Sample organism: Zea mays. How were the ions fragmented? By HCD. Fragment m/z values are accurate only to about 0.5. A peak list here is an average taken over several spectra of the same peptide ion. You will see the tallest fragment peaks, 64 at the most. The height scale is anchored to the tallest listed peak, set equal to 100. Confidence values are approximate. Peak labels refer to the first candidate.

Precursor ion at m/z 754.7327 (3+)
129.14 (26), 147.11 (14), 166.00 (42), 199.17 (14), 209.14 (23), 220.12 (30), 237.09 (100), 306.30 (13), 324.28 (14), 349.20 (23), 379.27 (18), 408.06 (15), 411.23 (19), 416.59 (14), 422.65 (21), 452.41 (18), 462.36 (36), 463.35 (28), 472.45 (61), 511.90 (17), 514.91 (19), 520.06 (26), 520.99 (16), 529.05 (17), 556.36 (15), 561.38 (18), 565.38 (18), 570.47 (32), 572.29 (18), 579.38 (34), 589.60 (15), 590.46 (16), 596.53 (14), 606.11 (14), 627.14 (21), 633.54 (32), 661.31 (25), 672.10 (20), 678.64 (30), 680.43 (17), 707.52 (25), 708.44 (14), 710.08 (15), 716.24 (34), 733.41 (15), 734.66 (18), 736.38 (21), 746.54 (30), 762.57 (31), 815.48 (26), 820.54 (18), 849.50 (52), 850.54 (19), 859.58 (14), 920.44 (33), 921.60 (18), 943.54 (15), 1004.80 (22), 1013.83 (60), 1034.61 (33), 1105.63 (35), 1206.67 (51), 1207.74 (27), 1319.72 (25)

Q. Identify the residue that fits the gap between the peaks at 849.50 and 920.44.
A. Observed difference: 70.94. Matching residue: alanine (A). Residue mass: 71.04.

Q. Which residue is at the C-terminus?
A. It is lysine (K).

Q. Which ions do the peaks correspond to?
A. 147.11 [y1], 349.20 [y3], 462.36 [y4], 590.46 [y5], 762.57 [y7], 849.50 [y8], 920.44 [y9], 1034.61 [y10], 1105.63 [y11], 1206.67 [y12], 1319.72 [y13], 1013.83 [y19^2], 237.09 [b2], 324.28 [b3], 452.41 [b4], 565.38 [b5], 815.48 [b7], 943.54 [b8], 472.45 [b8^2], 579.38 [b10^2], 672.10 [b12^2], 707.52 [b13^2], 129.14 [y1-H2O], 572.29 [y5-H2O], 306.30 [b3-H2O], 570.47 [b10-H2O^2], 606.11 [b11-H2O^2], 209.14 [a2], 529.05 [b9^2 or y15^3], 850.54 [y8 13C], 921.60 [y9 13C], 1207.74 [y12 13C]

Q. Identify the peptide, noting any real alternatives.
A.
1. VHSQIIHQLTANASTAQLSDK (0.99)

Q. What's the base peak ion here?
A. mz=237.09; ion=b2; description=the first 2 residues (VH), charge 1+

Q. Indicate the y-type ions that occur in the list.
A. y1, y3, y4, y5, y7, y8, y9, y10, y11, y12, y13 and y19.